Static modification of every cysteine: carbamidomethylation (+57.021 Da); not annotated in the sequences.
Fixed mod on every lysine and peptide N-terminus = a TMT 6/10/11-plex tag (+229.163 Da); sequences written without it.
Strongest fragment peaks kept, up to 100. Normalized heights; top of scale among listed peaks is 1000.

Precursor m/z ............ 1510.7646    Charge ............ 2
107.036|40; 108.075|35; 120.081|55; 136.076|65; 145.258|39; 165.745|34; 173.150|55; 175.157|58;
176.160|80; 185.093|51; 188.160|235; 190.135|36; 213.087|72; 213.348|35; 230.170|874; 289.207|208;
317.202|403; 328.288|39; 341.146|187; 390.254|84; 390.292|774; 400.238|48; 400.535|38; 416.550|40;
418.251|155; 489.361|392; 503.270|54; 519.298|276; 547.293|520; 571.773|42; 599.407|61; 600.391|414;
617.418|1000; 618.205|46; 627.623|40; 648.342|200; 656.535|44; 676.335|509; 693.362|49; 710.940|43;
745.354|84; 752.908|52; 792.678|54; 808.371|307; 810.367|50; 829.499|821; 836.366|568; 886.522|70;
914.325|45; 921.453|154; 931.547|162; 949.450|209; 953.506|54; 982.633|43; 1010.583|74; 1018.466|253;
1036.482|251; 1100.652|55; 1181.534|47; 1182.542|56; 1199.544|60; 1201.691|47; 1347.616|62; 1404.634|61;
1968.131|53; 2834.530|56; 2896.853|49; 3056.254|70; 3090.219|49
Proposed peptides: none found
Neutral mass: 3019.515 Da

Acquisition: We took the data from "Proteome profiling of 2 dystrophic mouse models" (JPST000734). Sampled organism(s): Mus musculus. Proteolysis: trypsin. Setup: Q Exactive, HCD.